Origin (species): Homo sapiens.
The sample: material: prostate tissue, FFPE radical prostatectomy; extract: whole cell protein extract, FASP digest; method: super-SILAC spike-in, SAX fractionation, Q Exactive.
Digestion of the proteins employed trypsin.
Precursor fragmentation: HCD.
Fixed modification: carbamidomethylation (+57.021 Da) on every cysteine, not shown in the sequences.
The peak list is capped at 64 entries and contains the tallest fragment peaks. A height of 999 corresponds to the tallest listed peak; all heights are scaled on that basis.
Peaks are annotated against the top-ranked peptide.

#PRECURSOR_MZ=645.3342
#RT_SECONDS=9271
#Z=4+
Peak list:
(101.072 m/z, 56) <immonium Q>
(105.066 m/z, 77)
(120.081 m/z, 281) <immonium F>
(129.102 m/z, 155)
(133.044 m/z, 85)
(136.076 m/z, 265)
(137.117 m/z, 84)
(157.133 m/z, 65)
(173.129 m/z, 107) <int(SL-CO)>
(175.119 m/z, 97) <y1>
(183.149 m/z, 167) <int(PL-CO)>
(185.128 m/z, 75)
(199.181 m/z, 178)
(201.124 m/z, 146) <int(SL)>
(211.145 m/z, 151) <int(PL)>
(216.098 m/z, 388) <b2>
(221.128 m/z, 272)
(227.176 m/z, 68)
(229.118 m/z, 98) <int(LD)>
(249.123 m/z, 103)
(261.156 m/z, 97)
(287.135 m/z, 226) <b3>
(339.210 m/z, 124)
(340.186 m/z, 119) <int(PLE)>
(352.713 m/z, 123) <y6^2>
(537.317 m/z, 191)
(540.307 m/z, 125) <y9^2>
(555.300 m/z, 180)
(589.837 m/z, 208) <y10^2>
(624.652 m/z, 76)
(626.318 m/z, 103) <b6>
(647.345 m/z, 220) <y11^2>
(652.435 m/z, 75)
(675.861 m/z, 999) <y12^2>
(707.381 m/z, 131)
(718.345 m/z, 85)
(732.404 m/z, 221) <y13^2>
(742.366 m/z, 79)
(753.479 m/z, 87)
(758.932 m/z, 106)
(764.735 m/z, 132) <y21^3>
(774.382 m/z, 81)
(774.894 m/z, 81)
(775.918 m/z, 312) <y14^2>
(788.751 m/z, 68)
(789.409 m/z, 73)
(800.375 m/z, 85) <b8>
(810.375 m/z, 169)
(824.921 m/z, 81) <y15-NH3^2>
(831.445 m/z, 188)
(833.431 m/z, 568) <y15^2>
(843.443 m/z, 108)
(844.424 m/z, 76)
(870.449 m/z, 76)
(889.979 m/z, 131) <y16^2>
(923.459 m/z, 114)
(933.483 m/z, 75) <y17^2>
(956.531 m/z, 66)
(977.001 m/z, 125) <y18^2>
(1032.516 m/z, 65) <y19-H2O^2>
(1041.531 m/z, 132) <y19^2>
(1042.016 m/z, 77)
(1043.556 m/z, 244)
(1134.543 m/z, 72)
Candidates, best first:
- SQAPLESSLDSLGDVFLDSGRKTR	99%
Formula: C109H180N32O40; Calculated mass: 2577.3035 Da; Error: +1.6 ppm; Share of listed intensity explained: 57%; From protein: Nuclear mitotic apparatus protein 1 (NUMA1, Q14980); Species: Homo sapiens; Neutral mass: 2577.308 Da; Residues whose order the peaks leave open: S1-Q2, P4-L5, F16-D18, S19-T23